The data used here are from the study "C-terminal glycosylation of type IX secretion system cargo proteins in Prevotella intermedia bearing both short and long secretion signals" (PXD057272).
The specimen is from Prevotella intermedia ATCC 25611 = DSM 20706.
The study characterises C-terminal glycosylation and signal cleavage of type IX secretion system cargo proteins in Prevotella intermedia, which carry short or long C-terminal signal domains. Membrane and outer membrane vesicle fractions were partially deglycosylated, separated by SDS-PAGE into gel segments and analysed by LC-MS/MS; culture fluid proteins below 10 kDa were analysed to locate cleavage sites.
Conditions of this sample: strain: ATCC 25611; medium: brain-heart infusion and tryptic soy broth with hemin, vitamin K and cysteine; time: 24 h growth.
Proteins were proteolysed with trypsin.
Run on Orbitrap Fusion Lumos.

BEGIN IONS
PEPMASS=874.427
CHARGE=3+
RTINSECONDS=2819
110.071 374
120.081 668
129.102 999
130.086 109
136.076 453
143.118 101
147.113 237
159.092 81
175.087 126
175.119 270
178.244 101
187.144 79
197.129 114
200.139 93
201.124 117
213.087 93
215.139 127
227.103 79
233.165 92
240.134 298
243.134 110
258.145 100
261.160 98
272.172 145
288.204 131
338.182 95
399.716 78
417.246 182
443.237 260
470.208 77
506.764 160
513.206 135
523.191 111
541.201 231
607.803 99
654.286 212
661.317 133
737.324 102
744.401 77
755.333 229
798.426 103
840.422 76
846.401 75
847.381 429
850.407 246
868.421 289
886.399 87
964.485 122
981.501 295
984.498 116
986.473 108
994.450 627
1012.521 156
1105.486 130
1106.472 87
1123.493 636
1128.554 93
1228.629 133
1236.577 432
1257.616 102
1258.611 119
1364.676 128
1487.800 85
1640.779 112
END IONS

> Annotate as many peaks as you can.
175.12 → y1 +R
288.20 → y2 +L
417.25 → y3 +E
661.32 → y5 +ED
847.38 → y7 +GE
994.45 → y8 +F
1123.49 → y9 +E
1236.58 → y10 +I
1364.68 → y11 +K
1640.78 → y13 +FE
984.50 → y16 2+ +TII
541.20 → b5
654.29 → b6 +I
755.33 → b7 +T
868.42 → b8 +I
981.50 → b9 +I
1257.62 → b11 +FE
1105.49 → y9-H2O
1106.47 → y9-NH3
523.19 → b5-H2O
737.32 → b7-H2O
850.41 → b8-H2O
513.21 → a5
840.42 → a8
187.14 → internal IT-CO
197.13 → internal IT-H2O
215.14 → internal IT
233.17 → internal IF-CO
240.13 → internal EK-H2O
243.13 → internal IE
258.15 → internal EK
261.16 → internal IF
338.18 → internal SHI
110.07 → immonium H
120.08 → immonium F
1258.61 → b11 isotope

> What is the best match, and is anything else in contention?
#1 NSDSHITIIFEKIEFGEEDELR (99%)

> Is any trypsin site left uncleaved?
Number missed: 1, directly after K12.

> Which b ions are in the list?
b5, b6, b7, b8, b9 and b11.

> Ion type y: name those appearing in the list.
y1, y2, y3, y5, y7, y8, y9, y10, y11, y13 and y16.

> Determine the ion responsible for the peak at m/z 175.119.
The signal at m/z 175.119 corresponds to y1, namely the last residue (R), charge 1+.